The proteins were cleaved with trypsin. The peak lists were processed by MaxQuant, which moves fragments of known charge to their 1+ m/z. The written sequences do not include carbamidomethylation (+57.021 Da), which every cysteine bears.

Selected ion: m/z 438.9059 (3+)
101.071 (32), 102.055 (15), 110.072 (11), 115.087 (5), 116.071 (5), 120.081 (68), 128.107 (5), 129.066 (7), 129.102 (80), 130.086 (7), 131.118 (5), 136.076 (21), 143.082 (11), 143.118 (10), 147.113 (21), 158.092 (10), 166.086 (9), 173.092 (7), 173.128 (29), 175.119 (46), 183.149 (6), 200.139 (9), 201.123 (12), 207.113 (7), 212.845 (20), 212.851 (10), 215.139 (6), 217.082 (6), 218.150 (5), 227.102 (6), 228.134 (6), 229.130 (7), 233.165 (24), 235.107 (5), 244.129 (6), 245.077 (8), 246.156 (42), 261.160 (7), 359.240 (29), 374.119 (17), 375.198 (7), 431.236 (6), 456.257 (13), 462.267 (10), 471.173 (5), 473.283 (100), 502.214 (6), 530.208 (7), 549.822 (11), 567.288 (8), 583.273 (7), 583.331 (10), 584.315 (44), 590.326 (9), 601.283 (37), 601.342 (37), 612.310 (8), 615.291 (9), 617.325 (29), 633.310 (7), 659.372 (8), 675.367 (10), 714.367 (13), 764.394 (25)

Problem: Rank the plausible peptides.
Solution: VKDEELQNLAR - 0.98

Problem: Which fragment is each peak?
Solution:
101.07 → imm. Q
102.06 → imm. E
158.09 → y1-NH3
175.12 → y1
229.13 → y2-NH3
246.16 → y2
359.24 → y3
374.12 → internal-DEE
456.26 → y4-NH3
473.28 → y4
502.21 → internal-KDEE
583.27 → b5-H2O
584.32 → y5-NH3
601.28 → b5
601.34 → y5
714.37 → b6

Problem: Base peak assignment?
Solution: You are looking at y4 at m/z 473.283, which corresponds to the last 4 residues (NLAR), charge 1+.

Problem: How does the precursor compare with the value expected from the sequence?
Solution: Calculation gives m/z 438.9053, hence an error of +1.5 ppm.

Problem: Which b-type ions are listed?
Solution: b5 and b6.